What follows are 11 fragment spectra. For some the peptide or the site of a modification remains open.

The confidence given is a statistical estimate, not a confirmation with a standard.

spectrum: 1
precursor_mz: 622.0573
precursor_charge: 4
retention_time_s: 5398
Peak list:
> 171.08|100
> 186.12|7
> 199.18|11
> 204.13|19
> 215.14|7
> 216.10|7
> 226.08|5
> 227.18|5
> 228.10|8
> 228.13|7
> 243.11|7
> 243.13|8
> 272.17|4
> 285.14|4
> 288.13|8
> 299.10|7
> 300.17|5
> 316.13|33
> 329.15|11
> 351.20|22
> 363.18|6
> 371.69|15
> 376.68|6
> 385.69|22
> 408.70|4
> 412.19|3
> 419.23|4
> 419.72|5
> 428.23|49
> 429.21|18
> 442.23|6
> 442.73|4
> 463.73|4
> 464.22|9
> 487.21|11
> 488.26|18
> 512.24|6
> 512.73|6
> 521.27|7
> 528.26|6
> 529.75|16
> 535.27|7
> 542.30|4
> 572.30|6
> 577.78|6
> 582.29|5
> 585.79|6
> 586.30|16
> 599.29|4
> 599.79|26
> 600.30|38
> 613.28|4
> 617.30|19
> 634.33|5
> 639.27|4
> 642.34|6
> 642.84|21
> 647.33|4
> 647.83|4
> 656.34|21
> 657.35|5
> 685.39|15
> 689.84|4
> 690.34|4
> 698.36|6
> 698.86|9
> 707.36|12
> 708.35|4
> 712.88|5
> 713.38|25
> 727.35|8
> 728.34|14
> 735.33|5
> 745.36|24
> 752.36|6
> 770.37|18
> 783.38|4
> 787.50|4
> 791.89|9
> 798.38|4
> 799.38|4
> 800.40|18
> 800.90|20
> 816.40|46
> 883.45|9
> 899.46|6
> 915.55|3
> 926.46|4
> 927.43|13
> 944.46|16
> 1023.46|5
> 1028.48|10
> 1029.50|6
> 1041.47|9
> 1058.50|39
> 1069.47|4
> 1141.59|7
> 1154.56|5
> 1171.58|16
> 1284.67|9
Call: (+42.01)-MGGKEDLIWELLNQAQEHFGK - 98%
Mods: acetylation on the N-terminus; Calculated mass: 2484.2107 Da; Precursor error: -4.3 ppm; Matched intensity: 42%
Identified fragments:
* 204.13 = y2 +GK
* 351.20 = y3 +F
* 488.26 = y4 +H
* 617.30 = y5 +E
* 745.36 = y6 +Q
* 816.40 = y7 +A
* 408.70 = y7++
* 944.46 = y8 +Q
* 1058.50 = y9 +N
* 529.75 = y9++
* 1171.58 = y10 +L
* 586.30 = y10++
* 1284.67 = y11 +L
* 642.84 = y11++
* 707.36 = y12++ +E
* 800.40 = y13++ +W
* 186.12 = y2-H2O
* 599.29 = y5-H2O
* 727.35 = y6-H2O
* 728.34 = y6-NH3
* 798.38 = y7-H2O
* 926.46 = y8-H2O
* 927.43 = y8-NH3
* 463.73 = y8-H2O++
* 464.22 = y8-NH3++
* 1041.47 = y9-NH3
* 1154.56 = y10-NH3
* 577.78 = y10-NH3++
* 634.33 = y11-NH3++
* 698.36 = y12-H2O++
* 791.89 = y13-NH3++
* 329.15 = internal-AQE
* 429.21 = internal-IWE
* 542.30 = internal-LIWE
* 698.86 = y12-H2O++ isotope
* 800.90 = y13++ isotope

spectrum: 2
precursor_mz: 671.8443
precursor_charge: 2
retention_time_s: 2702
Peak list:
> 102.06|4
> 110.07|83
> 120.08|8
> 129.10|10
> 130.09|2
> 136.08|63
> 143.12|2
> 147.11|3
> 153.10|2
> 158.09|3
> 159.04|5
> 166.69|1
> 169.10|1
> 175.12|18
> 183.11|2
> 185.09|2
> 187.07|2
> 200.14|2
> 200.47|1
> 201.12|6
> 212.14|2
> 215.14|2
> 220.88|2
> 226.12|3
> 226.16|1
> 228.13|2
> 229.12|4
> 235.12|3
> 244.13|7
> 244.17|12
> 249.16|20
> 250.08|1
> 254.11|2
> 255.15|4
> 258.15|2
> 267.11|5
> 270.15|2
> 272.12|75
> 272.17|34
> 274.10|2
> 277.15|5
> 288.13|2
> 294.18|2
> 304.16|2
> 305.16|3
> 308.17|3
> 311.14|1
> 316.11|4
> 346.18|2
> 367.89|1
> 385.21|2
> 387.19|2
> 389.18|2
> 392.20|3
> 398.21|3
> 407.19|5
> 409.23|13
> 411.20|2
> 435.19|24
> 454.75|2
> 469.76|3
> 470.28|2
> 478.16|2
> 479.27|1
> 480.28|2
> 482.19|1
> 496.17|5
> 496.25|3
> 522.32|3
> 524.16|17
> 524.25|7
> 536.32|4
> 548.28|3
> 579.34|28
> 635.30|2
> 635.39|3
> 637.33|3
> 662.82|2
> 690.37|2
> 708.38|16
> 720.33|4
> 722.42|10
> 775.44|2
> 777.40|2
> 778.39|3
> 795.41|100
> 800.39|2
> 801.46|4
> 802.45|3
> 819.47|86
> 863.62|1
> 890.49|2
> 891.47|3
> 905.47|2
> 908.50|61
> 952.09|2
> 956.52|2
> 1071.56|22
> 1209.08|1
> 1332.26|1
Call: (+43.01)-DLYISEGLHPR - 99%
Mods: carbamylation on the N-terminus; Calculated mass: 1341.6677 Da; Precursor error: +4.7 ppm; Matched intensity: 70%
Identified fragments:
* 175.12 = y1 +R
* 272.17 = y2 +P
* 409.23 = y3 +H
* 522.32 = y4 +L
* 579.34 = y5 +G
* 708.38 = y6 +E
* 795.41 = y7 +S
* 398.21 = y7++
* 908.50 = y8 +I
* 454.75 = y8++
* 1071.56 = y9 +Y
* 159.04 = b1 +(+43.01)-D
* 272.12 = b2 +L
* 435.19 = b3 +Y
* 548.28 = b4 +I
* 635.30 = b5 +S
* 158.09 = y1-NH3
* 255.15 = y2-NH3
* 392.20 = y3-NH3
* 690.37 = y6-H2O
* 346.18 = y6-NH3++
* 777.40 = y7-H2O
* 778.39 = y7-NH3
* 890.49 = y8-H2O
* 891.47 = y8-NH3
* 254.11 = b2-H2O
* 244.13 = a2
* 407.19 = a3
* 183.11 = internal-IS-H2O
* 187.07 = internal-EG
* 201.12 = internal-IS
* 235.12 = internal-HP
* 249.16 = internal-LY-CO
* 274.10 = internal-SEG
* 277.15 = internal-LY
* 308.17 = internal-GLH
* 387.19 = internal-ISEG
* 102.06 = Imm-E
* 110.07 = Imm-H
* 136.08 = Imm-Y

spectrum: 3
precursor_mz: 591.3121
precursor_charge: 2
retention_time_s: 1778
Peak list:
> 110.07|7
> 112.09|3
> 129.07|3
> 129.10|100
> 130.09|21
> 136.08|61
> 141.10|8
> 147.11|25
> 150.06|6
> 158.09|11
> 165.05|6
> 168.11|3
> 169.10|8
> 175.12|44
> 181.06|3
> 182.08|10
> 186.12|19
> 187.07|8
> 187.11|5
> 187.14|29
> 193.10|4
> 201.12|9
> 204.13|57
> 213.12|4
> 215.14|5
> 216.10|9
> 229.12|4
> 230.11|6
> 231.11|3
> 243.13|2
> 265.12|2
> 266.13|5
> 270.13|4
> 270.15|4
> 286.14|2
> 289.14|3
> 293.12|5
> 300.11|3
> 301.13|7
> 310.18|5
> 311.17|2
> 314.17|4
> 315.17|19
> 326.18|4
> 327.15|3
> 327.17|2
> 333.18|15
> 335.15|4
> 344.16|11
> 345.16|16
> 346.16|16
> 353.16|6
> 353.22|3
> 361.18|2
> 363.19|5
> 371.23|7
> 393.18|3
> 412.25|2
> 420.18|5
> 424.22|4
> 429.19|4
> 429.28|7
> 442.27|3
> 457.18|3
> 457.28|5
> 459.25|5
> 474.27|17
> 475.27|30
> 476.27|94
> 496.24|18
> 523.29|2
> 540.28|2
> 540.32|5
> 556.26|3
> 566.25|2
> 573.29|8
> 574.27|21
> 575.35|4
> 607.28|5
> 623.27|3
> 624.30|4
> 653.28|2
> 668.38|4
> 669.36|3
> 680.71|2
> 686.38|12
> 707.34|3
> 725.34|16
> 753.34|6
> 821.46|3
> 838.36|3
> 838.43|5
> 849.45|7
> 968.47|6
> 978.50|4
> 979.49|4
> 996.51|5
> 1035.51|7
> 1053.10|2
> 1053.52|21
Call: KGGTLTQYEGK - 99%
Mods: none; Calculated mass: 1180.6088 Da; Precursor error: +0.7 ppm; Matched intensity: 48%
Identified fragments:
* 147.11 = y1 +K
* 204.13 = y2 +G
* 333.18 = y3 +E
* 496.24 = y4 +Y
* 624.30 = y5 +Q
* 725.34 = y6 +T
* 838.43 = y7 +L
* 996.51 = y9 +GT
* 1053.52 = y10 +G
* 186.12 = b2 +KG
* 457.28 = b5 +GTL
* 686.38 = b7 +TQ
* 849.45 = b8 +Y
* 978.50 = b9 +E
* 1035.51 = b10 +G
* 129.10 = y1-H2O
* 130.09 = y1-NH3
* 187.11 = y2-NH3
* 315.17 = y3-H2O
* 607.28 = y5-NH3
* 707.34 = y6-H2O
* 168.11 = b2-H2O
* 169.10 = b2-NH3
* 326.18 = b4-H2O
* 327.17 = b4-NH3
* 540.32 = b6-H2O
* 668.38 = b7-H2O
* 669.36 = b7-NH3
* 429.28 = a5
* 821.46 = a8
* 216.10 = internal-GGT
* 393.18 = internal-TQY
* 136.08 = Imm-Y

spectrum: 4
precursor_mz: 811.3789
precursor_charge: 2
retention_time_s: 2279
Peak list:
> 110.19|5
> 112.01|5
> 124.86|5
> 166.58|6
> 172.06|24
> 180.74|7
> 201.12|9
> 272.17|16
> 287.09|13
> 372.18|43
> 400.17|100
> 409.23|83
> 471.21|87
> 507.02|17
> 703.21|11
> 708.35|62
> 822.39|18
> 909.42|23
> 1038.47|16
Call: (+42.01)-EDLALESNPSDHPR - 99%
Mods: acetylation on the N-terminus; Calculated mass: 1620.7380 Da; Precursor error: +3.2 ppm; Matched intensity: 88%
Identified fragments:
* 272.17 = y2 +PR
* 409.23 = y3 +H
* 708.35 = y6 +PSD
* 822.39 = y7 +N
* 909.42 = y8 +S
* 1038.47 = y9 +E
* 172.06 = b1 +(+42.01)-E
* 287.09 = b2 +D
* 400.17 = b3 +L
* 471.21 = b4 +A
* 372.18 = a3

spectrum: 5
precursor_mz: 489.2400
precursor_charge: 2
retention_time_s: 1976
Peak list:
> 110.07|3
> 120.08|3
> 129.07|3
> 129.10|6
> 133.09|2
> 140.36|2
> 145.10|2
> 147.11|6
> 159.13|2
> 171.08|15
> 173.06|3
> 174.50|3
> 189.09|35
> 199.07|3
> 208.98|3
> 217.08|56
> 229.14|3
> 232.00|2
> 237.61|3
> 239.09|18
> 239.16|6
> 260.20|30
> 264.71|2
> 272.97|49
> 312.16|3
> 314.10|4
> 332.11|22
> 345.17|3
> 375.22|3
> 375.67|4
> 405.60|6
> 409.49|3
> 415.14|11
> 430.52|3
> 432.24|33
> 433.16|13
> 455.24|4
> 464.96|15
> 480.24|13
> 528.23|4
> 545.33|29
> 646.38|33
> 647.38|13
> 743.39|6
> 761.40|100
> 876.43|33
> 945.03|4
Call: TDDTIGDLK - 99%
Mods: none; Calculated mass: 976.4713 Da; Precursor error: -6.0 ppm; Matched intensity: 71%
Identified fragments:
* 147.11 = y1 +K
* 260.20 = y2 +L
* 375.22 = y3 +D
* 432.24 = y4 +G
* 545.33 = y5 +I
* 646.38 = y6 +T
* 761.40 = y7 +D
* 876.43 = y8 +D
* 217.08 = b2 +TD
* 332.11 = b3 +D
* 433.16 = b4 +T
* 129.10 = y1-H2O
* 743.39 = y7-H2O
* 199.07 = b2-H2O
* 314.10 = b3-H2O
* 415.14 = b4-H2O
* 528.23 = b5-H2O
* 189.09 = a2
* 480.24 = precursor-H2O++
* 173.06 = internal-GD

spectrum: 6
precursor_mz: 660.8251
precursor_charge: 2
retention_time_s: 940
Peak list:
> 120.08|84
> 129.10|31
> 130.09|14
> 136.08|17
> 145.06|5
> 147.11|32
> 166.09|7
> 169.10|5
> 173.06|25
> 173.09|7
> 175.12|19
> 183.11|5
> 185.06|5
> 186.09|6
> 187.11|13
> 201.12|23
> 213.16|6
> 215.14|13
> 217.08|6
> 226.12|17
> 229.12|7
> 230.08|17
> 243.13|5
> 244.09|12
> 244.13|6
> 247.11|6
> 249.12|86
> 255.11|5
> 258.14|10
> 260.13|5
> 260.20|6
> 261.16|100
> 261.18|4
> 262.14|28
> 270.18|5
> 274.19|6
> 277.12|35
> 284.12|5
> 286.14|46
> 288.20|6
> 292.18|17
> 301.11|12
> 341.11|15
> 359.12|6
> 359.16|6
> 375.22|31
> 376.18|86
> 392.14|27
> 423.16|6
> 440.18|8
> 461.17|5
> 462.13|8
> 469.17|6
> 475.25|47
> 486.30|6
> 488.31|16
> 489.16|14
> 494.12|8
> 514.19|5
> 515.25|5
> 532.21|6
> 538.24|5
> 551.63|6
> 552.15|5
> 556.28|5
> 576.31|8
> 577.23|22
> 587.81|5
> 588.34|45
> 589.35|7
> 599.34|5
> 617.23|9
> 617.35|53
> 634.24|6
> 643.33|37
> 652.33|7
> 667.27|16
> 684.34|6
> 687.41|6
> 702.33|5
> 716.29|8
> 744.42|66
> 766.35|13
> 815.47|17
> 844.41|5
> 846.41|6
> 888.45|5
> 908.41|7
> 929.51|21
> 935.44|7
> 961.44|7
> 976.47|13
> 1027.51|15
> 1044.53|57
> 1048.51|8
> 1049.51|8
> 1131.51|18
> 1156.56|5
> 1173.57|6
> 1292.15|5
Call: FEDNAGVIVN(+0.98)NK - 75%; FEDNAGVIVNN(+0.98)K - 20%
Same sequence; the site is what is uncertain.
Identified fragments for the leading candidate:
* 147.11 = y1 +K
* 261.16 = y2 +N
* 376.18 = y3 +N(+0.98)
* 475.25 = y4 +V
* 588.34 = y5 +I
* 687.41 = y6 +V
* 744.42 = y7 +G
* 815.47 = y8 +A
* 929.51 = y9 +N
* 1044.53 = y10 +D
* 1173.57 = y11 +E
* 277.12 = b2 +FE
* 392.14 = b3 +D
* 577.23 = b5 +NA
* 634.24 = b6 +G
* 846.41 = b8 +VI
* 129.10 = y1-H2O
* 130.09 = y1-NH3
* 244.13 = y2-NH3
* 359.16 = y3-NH3
* 1027.51 = y10-NH3
* 1156.56 = y11-NH3
* 489.16 = b4-NH3
* 617.23 = b6-NH3
* 716.29 = b7-NH3
* 249.12 = a2
* 213.16 = internal-VI
* 230.08 = internal-DN
* 270.18 = internal-GVI
* 301.11 = internal-DNA
* 341.11 = internal-EDN-H2O
* 359.12 = internal-EDN
* 120.08 = Imm-F

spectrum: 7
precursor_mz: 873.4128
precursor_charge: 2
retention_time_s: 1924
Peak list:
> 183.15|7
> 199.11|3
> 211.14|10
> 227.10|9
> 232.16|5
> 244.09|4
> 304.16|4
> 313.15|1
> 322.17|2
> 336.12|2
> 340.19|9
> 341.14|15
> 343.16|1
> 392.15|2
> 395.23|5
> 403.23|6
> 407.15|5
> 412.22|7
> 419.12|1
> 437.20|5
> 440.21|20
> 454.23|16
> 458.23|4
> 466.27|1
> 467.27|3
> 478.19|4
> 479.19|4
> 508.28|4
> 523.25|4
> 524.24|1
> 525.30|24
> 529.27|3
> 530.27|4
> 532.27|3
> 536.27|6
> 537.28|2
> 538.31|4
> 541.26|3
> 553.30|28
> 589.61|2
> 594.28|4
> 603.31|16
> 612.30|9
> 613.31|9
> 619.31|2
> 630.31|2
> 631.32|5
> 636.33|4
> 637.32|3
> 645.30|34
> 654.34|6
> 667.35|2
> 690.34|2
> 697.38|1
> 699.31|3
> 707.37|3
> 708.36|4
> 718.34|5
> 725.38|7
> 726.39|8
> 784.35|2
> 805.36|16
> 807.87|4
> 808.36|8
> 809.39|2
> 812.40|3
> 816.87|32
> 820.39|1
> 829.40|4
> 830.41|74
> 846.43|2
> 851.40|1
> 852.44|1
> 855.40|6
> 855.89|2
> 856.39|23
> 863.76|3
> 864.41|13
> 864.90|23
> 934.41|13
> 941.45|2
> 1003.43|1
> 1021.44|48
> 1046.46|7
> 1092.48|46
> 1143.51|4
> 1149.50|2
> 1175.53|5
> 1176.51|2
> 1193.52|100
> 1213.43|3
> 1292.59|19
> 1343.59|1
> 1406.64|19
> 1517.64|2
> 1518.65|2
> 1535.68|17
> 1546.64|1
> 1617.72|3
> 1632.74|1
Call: LPENVTASESDAEVER - 99%
Mods: none; Calculated mass: 1744.8115 Da; Precursor error: -0.3 ppm; Matched intensity: 67%
Identified fragments:
* 304.16 = y2 +ER
* 403.23 = y3 +V
* 532.27 = y4 +E
* 603.31 = y5 +A
* 718.34 = y6 +D
* 805.36 = y7 +S
* 934.41 = y8 +E
* 1021.44 = y9 +S
* 1092.48 = y10 +A
* 1193.52 = y11 +T
* 1292.59 = y12 +V
* 1406.64 = y13 +N
* 1535.68 = y14 +E
* 1632.74 = y15 +P
* 816.87 = y15++
* 211.14 = b2 +LP
* 340.19 = b3 +E
* 454.23 = b4 +N
* 553.30 = b5 +V
* 654.34 = b6 +T
* 725.38 = b7 +A
* 941.45 = b9 +SE
* 1143.51 = b11 +SD
* 1343.59 = b13 +AE
* 1003.43 = y9-H2O
* 1518.65 = y14-NH3
* 808.36 = y15-NH3++
* 322.17 = b3-H2O
* 437.20 = b4-NH3
* 536.27 = b5-NH3
* 636.33 = b6-H2O
* 637.32 = b6-NH3
* 707.37 = b7-H2O
* 708.36 = b7-NH3
* 183.15 = a2
* 525.30 = a5
* 697.38 = a7
* 864.41 = precursor-H2O++
* 864.90 = precursor-NH3++
* 199.11 = internal-PE-CO
* 227.10 = internal-PE
* 244.09 = internal-EN
* 341.14 = internal-PEN
* 343.16 = internal-ENV
* 440.21 = internal-PENV
* 541.26 = internal-PENVT
* 612.30 = internal-PENVTA

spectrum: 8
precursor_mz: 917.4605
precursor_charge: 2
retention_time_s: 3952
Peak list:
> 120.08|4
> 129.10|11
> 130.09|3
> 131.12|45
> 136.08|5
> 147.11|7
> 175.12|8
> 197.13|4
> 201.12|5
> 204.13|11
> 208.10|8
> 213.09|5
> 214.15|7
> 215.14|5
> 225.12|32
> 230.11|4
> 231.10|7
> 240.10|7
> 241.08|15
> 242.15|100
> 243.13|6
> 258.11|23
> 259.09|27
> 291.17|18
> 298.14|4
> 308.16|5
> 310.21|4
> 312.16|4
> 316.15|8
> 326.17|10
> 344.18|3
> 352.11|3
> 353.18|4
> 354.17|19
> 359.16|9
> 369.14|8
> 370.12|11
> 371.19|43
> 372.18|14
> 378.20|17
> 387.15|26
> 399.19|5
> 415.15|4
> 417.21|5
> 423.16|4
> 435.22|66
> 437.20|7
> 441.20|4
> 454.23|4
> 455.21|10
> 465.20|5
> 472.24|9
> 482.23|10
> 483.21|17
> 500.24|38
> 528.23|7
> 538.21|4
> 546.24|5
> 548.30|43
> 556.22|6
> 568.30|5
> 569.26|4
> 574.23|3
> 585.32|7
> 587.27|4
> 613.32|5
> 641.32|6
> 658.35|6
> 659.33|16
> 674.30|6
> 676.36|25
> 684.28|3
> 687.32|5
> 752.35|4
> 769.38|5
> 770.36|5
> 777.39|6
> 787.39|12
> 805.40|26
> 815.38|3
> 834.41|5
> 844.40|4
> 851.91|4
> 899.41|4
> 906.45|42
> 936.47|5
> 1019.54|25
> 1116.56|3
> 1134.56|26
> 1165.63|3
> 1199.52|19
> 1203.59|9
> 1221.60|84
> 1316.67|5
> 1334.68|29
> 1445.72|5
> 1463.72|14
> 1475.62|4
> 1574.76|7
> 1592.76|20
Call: LQEEISDLTEQLGSSGK - 99%
Mods: none; Calculated mass: 1832.9004 Da; Precursor error: +3.3 ppm; Matched intensity: 80%
Identified fragments:
* 147.11 = y1 +K
* 204.13 = y2 +G
* 291.17 = y3 +S
* 378.20 = y4 +S
* 435.22 = y5 +G
* 548.30 = y6 +L
* 676.36 = y7 +Q
* 805.40 = y8 +E
* 906.45 = y9 +T
* 1019.54 = y10 +L
* 1134.56 = y11 +D
* 1221.60 = y12 +S
* 1334.68 = y13 +I
* 1463.72 = y14 +E
* 1592.76 = y15 +E
* 242.15 = b2 +LQ
* 371.19 = b3 +E
* 500.24 = b4 +E
* 613.32 = b5 +I
* 815.38 = b7 +SD
* 129.10 = y1-H2O
* 130.09 = y1-NH3
* 417.21 = y5-H2O
* 658.35 = y7-H2O
* 659.33 = y7-NH3
* 787.39 = y8-H2O
* 1116.56 = y11-H2O
* 1203.59 = y12-H2O
* 1316.67 = y13-H2O
* 1445.72 = y14-H2O
* 1574.76 = y15-H2O
* 851.91 = y16-H2O++
* 225.12 = b2-NH3
* 353.18 = b3-H2O
* 354.17 = b3-NH3
* 482.23 = b4-H2O
* 483.21 = b4-NH3
* 214.15 = a2
* 472.24 = a4
* 585.32 = a5
* 197.13 = internal-LT-H2O
* 201.12 = internal-IS
* 213.09 = internal-TE-H2O
* 215.14 = internal-LT
* 230.11 = internal-QE-CO
* 231.10 = internal-TE
* 240.10 = internal-QE-H2O
* 241.08 = internal-EE-H2O
* 243.13 = internal-EI
* 258.11 = internal-QE
* 259.09 = internal-EE
* 298.14 = internal-ISD-H2O
* 316.15 = internal-ISD
* 326.17 = internal-LTE-H2O
* 344.18 = internal-LTE
* 359.16 = internal-TEQ
* 369.14 = internal-QEE-H2O
* 372.18 = internal-EEI
* 387.15 = internal-QEE

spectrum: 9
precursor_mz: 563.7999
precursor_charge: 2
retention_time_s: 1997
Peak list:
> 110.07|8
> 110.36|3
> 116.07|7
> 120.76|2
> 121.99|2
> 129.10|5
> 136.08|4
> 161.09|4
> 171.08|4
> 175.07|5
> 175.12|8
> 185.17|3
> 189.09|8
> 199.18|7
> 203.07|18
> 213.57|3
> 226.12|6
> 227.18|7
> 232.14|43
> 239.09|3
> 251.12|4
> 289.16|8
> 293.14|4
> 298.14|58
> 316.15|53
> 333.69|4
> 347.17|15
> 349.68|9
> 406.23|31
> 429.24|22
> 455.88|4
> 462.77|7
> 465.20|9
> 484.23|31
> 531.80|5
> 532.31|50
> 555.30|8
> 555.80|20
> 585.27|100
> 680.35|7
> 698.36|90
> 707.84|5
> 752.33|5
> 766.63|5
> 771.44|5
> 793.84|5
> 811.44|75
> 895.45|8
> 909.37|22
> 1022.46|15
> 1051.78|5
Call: DSILLTHDGR - 99%
Mods: none; Calculated mass: 1125.5778 Da; Precursor error: +6.6 ppm; Matched intensity: 72%
Identified fragments:
* 175.12 = y1 +R
* 232.14 = y2 +G
* 347.17 = y3 +D
* 484.23 = y4 +H
* 585.27 = y5 +T
* 293.14 = y5++
* 698.36 = y6 +L
* 349.68 = y6++
* 811.44 = y7 +L
* 406.23 = y7++
* 462.77 = y8++ +I
* 203.07 = b2 +DS
* 316.15 = b3 +I
* 429.24 = b4 +L
* 895.45 = b8
* 680.35 = y6-H2O
* 298.14 = b3-H2O
* 175.07 = a2
* 199.18 = internal-IL-CO
* 227.18 = internal-IL
* 110.07 = Imm-H

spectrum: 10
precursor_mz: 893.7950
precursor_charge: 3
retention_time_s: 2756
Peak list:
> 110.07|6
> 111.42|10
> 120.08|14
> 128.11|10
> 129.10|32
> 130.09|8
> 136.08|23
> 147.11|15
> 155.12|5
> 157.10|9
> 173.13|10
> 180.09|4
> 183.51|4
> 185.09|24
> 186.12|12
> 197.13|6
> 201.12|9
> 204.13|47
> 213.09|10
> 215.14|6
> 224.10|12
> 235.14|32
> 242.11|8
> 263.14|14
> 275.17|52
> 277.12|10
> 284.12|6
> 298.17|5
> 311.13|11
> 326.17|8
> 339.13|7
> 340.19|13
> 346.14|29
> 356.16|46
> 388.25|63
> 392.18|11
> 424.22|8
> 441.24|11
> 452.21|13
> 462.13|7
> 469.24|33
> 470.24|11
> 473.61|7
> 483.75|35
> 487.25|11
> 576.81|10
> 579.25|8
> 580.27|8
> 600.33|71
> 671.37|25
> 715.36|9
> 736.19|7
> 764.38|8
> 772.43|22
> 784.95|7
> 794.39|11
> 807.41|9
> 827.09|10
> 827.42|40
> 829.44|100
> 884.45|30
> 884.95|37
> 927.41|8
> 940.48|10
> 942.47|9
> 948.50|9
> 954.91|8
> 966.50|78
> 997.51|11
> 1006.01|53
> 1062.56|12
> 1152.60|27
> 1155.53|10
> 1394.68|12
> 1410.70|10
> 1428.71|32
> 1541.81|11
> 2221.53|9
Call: VTPSGNIGANGVAIFESVHGTAPDIAGK - 99%
Mods: none; Calculated mass: 2678.3664 Da; Precursor error: -1.2 ppm; Matched intensity: 69%
Identified fragments:
* 147.11 = y1 +K
* 204.13 = y2 +G
* 275.17 = y3 +A
* 388.25 = y4 +I
* 600.33 = y6 +PD
* 671.37 = y7 +A
* 772.43 = y8 +T
* 829.44 = y9 +G
* 966.50 = y10 +H
* 483.75 = y10++
* 1152.60 = y12 +SV
* 576.81 = y12++
* 1428.71 = y14 +FE
* 1541.81 = y15 +I
* 884.95 = y18++ +GVA
* 1006.01 = y21++ +GAN
* 1062.56 = y22++ +I
* 827.09 = y26+++
* 201.12 = b2 +VT
* 298.17 = b3 +P
* 129.10 = y1-H2O
* 130.09 = y1-NH3
* 186.12 = y2-H2O
* 948.50 = y10-H2O
* 1410.70 = y14-H2O
* 997.51 = y21-NH3++
* 424.22 = b5-H2O
* 173.13 = a2
* 157.10 = internal-GV
* 185.09 = internal-PS
* 213.09 = internal-PD
* 224.10 = internal-PSG-H2O
* 242.11 = internal-PSG
* 277.12 = internal-FE
* 284.12 = internal-APD
* 326.17 = internal-PDI
* 356.16 = internal-PSGN
* 469.24 = internal-PSGNI
* 110.07 = Imm-H
* 120.08 = Imm-F

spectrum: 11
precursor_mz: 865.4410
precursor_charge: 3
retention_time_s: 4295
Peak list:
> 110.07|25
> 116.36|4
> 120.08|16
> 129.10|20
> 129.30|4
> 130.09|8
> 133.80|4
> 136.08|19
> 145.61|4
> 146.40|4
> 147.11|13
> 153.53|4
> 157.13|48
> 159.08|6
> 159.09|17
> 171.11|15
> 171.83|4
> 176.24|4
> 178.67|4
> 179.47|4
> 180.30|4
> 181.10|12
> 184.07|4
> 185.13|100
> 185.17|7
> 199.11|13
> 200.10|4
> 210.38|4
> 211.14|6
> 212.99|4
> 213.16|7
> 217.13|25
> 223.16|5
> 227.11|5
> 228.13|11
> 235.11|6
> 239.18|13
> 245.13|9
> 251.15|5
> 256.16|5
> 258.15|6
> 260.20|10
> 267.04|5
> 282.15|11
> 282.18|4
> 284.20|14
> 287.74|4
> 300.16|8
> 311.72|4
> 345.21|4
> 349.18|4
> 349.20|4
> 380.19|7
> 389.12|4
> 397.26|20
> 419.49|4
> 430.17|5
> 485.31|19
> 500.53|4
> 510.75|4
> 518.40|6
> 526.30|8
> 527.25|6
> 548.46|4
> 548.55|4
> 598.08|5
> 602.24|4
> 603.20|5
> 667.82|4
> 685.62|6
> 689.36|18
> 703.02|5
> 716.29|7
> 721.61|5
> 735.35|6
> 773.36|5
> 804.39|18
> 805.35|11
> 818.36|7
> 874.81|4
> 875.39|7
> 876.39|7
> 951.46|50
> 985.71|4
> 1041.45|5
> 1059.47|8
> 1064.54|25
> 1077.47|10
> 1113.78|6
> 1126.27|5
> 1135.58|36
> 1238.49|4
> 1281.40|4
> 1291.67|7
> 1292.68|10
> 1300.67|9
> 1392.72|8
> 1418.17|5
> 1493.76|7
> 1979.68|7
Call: IAVPTTSGTGSETTGVAIFDYEHLK - 99%
Mods: none; Calculated mass: 2593.2912 Da; Precursor error: +3.9 ppm; Matched intensity: 59%
Identified fragments:
* 147.11 = y1 +K
* 260.20 = y2 +L
* 397.26 = y3 +H
* 526.30 = y4 +E
* 689.36 = y5 +Y
* 804.39 = y6 +D
* 951.46 = y7 +F
* 1064.54 = y8 +I
* 1135.58 = y9 +A
* 1291.67 = y11 +GV
* 1392.72 = y12 +T
* 1493.76 = y13 +T
* 185.13 = b2 +IA
* 284.20 = b3 +V
* 129.10 = y1-H2O
* 130.09 = y1-NH3
* 157.13 = a2
* 159.08 = internal-GT
* 171.11 = internal-AV
* 181.10 = internal-PT-H2O
* 199.11 = internal-PT
* 223.16 = internal-HL-CO
* 228.13 = internal-GVA
* 251.15 = internal-HL
* 258.15 = internal-TGV
* 282.15 = internal-PTT-H2O
* 300.16 = internal-PTT
* 380.19 = internal-EHL
* 430.17 = internal-YEH
* 110.07 = Imm-H
* 120.08 = Imm-F
* 136.08 = Imm-Y
* 1292.68 = y11 isotope

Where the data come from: The sample material stems from Homo sapiens. Tandem mass spectra were obtained by HCD.